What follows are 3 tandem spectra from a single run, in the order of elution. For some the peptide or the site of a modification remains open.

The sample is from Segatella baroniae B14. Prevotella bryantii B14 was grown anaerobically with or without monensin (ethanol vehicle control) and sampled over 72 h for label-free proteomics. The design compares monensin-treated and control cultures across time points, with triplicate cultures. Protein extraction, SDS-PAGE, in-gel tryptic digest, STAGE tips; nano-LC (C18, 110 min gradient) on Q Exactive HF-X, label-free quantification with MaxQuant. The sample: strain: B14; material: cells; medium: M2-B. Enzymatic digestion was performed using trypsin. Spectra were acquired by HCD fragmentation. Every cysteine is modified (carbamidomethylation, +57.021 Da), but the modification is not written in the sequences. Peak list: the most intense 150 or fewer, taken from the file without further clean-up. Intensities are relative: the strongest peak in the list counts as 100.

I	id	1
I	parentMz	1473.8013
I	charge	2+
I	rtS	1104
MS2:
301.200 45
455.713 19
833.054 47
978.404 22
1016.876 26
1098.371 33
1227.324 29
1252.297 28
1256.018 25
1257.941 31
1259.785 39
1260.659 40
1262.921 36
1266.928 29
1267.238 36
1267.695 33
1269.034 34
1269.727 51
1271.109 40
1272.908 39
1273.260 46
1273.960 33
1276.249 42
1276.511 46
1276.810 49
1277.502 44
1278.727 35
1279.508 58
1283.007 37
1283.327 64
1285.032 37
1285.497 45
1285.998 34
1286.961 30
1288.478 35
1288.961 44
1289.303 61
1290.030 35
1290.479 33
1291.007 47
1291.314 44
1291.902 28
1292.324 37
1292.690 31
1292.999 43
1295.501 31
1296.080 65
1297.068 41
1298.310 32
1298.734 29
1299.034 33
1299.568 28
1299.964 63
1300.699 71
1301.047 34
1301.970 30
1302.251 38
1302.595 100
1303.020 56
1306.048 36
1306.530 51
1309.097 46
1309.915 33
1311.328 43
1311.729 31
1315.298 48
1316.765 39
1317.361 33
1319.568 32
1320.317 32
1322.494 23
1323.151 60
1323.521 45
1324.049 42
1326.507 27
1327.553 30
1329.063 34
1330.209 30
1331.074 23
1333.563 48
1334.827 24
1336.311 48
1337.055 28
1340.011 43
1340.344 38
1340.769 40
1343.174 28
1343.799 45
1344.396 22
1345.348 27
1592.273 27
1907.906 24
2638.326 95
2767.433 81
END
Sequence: none found
Precursor neutral mass: 2945.588 Da

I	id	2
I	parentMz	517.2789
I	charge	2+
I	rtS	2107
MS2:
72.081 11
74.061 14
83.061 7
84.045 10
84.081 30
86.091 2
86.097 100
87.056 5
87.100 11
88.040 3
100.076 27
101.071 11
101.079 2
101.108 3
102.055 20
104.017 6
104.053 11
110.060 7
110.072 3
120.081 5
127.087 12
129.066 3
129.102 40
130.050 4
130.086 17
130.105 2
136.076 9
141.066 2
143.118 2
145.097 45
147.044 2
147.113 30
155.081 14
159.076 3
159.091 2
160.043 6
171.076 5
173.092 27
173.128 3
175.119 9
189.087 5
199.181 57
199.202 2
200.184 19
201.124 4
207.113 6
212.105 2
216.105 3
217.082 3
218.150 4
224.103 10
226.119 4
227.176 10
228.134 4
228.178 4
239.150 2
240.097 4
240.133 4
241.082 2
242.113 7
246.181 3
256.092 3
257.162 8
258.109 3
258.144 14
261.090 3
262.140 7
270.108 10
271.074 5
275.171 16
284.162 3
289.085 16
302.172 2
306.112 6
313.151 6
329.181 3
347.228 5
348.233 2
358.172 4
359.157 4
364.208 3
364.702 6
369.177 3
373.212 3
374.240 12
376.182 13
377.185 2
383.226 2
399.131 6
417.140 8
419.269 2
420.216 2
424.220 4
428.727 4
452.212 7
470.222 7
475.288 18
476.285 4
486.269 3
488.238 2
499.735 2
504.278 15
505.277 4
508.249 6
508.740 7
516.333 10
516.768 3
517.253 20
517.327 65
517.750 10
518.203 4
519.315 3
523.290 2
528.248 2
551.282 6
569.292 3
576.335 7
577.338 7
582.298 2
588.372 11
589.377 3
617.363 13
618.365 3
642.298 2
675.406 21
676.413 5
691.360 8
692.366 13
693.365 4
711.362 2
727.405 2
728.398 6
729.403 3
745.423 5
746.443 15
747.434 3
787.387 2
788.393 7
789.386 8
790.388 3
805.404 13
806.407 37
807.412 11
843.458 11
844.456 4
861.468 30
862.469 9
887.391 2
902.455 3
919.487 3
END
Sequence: QETSLTLNK
P(correct): 90%
Alternatives: none
Modifications: none
Share of listed intensity explained: 28%
Taxon: Segatella baroniae
Precursor neutral mass: 1032.543 Da
Marked peaks: {"86.097": "imm(L/I)", "129.102": "y1-H2O", "84.081": "imm(K-NH3)", "147.113": "y1", "675.406": "y6", "102.055": "imm(E)", "475.288": "y4", "130.086": "y1-NH3", "74.061": "imm(T)", "374.240": "y3", "87.100": "imm(L/I) iso1", "588.372": "y5", "101.071": "a1", "84.045": "imm(E-H2O)", "676.413": "y6 iso1", "87.056": "imm(N)", "240.097": "b2-H2O", "359.157": "b3", "589.377": "y5 iso1", "284.162": "internal TSL-H2O", "258.109": "b2", "101.108": "imm(K)", "329.181": "internal TLN", "302.172": "internal TSL", "241.082": "b2-NH3", "130.105": "y1-H2O iso1"}
Looks chimeric with: LINDGTATVK, charge 2, m/z 516.29; its peaks: b2 227.176, y2 246.181, y3 347.228, y5 519.315, y6 576.335, y7 691.360, y8 805.404

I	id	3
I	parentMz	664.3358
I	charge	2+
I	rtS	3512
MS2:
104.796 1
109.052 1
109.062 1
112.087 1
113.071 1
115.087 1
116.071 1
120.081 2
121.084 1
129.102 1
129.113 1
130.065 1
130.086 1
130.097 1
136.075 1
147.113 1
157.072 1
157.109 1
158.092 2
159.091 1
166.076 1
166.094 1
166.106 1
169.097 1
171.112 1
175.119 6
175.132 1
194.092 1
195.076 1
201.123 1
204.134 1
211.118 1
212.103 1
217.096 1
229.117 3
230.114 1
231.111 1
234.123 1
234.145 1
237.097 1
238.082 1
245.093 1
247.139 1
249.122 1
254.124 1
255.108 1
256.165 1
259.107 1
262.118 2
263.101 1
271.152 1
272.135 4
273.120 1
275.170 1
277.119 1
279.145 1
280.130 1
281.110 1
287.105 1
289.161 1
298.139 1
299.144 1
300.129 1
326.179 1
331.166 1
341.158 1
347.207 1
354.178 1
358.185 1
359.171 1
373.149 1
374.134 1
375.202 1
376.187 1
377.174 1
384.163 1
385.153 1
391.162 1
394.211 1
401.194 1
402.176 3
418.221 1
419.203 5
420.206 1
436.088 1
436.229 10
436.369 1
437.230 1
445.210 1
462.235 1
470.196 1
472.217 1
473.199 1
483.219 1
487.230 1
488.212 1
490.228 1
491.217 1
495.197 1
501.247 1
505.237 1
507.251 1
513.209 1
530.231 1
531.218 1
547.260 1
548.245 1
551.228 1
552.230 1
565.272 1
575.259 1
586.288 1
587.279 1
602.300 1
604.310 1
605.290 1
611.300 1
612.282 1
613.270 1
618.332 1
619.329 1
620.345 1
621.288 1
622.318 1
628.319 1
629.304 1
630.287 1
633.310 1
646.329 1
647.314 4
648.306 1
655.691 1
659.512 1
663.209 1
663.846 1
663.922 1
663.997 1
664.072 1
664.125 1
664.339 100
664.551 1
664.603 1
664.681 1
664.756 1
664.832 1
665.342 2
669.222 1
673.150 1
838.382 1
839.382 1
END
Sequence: no reliable match
Precursor neutral mass: 1326.657 Da